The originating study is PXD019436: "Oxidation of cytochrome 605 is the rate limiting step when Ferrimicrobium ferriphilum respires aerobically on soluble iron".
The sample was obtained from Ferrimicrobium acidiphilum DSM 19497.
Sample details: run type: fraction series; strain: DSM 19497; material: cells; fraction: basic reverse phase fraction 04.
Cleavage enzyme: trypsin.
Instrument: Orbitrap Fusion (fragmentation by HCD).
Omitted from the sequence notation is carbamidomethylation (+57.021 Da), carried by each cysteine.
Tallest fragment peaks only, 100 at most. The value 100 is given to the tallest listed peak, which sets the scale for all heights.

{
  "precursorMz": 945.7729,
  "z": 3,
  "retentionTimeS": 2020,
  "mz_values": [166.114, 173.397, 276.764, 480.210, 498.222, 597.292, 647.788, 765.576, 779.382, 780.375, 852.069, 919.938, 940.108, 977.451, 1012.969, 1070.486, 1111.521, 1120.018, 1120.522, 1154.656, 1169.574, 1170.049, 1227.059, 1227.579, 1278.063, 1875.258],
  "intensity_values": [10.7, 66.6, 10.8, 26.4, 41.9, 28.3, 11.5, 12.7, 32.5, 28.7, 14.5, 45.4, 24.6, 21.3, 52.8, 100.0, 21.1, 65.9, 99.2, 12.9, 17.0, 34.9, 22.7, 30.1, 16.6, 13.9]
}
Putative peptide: [Gln->pyro-Glu]-QAVTDVVDADGSHPDLTQEEADLDRR (0.90)
PTMs: cyclisation to pyroglutamate on the N-terminus | Chemical formula: C116H183N35O48 | Error: +0.5 ppm | Intensity explained: 66% | Bonds covered: 9 of 25 | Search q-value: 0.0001 | Source protein: Copper-sensing transcriptional repressor CsoR (csoR, A0A0D8FYY4) | Organism: Ferrimicrobium acidiphilum | Neutral mass: 2834.297 Da
Peak identities: y2++ at 166.114, y13++ at 779.382, y16++ at 919.938, y17++ at 977.451, y18++ at 1012.969, y19++ at 1070.486, y20++ at 1120.018, y22++ at 1227.059, b5 at 498.222, b6 at 597.292, b5-H2O at 480.210, parent-NH3+++ at 940.108, y20++ isotope at 1120.522